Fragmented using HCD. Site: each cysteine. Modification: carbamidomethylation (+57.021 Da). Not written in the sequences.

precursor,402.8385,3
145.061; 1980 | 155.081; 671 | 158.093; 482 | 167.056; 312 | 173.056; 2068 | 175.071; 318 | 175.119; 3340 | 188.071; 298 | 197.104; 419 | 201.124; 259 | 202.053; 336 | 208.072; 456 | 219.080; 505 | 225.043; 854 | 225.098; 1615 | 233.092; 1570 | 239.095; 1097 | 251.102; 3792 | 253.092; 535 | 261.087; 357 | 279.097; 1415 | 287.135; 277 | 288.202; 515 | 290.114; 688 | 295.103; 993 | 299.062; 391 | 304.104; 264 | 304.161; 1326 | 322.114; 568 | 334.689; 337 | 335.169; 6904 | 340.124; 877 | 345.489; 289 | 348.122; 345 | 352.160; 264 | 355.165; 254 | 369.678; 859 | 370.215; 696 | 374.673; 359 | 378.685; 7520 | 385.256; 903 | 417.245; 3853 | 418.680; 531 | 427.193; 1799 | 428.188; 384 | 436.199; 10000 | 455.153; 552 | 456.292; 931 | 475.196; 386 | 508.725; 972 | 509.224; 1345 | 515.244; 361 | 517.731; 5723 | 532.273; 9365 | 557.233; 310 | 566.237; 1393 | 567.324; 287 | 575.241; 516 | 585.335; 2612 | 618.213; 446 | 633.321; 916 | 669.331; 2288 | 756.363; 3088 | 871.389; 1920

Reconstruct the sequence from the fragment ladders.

The uncharged mass of the precursor at m/z 402.8385 (3+) is 1205.494 Da.

Stepping through the y ions from the C-terminus, beginning from water plus a proton (19.018):
y1 175.119: +156.101 = R
y2 304.161: +129.042 = E
y3 417.245: +113.084 = L/I
y4 532.273: +115.028 = D
y5 669.331: +137.058 = H
y6 756.363: +87.032 = S
y7 871.389: +115.026 = D
Subtract the last y ion from the whole peptide (MH+): 335.11 = unidentified residues

Partial sequence: [335.11 Da]DSHDLER. Any L could be I.

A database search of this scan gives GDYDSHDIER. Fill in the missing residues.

- GDY: calculated 335.112, observed 335.11
Whole peptide: calculated 1205.495 Da, measured 1205.494.

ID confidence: 99%
Fragment annotation: 175.119: y1 | 304.161: y2 | 417.245: y3 | 532.273: y4 | 669.331: y5 | 335.169: y5++ | 756.363: y6 | 378.685: y6++ | 871.389: y7 | 436.199: y7++ | 517.731: y8++ | 345.489: y8+++ | 575.241: y9++ | 173.056: b2 | 158.093: y1-NH3 | 287.135: y2-NH3 | 515.244: y4-NH3 | 369.678: y6-H2O++ | 427.193: y7-H2O++ | 508.725: y8-H2O++ | 566.237: y9-H2O++ | 145.061: a2 | 197.104: int SH-CO | 225.098: int SH | 251.102: int DY-CO | 253.092: int HD | 279.097: int DY | 322.114: int DSH-H2O | 340.124: int DSH | 455.153: int DSHD